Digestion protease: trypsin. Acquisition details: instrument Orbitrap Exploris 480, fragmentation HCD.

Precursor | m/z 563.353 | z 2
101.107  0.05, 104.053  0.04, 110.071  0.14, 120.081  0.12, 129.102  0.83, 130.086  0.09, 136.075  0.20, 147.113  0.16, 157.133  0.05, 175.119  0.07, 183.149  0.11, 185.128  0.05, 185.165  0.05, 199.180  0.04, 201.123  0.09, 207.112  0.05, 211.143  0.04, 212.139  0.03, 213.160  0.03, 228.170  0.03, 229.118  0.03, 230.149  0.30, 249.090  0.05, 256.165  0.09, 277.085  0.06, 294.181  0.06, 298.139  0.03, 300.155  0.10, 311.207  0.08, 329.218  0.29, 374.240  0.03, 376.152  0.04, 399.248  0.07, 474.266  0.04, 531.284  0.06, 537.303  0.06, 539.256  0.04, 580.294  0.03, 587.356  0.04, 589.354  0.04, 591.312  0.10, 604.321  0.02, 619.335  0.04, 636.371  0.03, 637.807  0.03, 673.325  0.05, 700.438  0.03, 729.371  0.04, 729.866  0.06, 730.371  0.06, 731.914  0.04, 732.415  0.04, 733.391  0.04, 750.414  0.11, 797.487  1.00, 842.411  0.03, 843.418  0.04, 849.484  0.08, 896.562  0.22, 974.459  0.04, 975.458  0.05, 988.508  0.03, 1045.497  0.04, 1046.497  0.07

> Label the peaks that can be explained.
175.119 y1 +R, 474.266 y4 +GIE, 587.356 y5 +I, 294.181 y5^2, 700.438 y6 +L, 797.487 y7 +P, 399.248 y7^2, 896.562 y8 +V, 230.149 b2 +TK, 329.218 b3 +V, 212.139 b2-H2O, 311.207 b3-H2O, 300.155 int(GIE), 101.107 imm. K

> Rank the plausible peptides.
TKVPLIGIER
Reliability: high, 99%
Alternatives: none in contention
Apparently also in the isolation window: M[Oxidation]EVNVYNIK [z=2] - 147.113 y1, 277.085 b2, 374.240 y3, 376.152 b3, 537.303 y4, 636.371 y5, 750.414 y6, 849.484 y7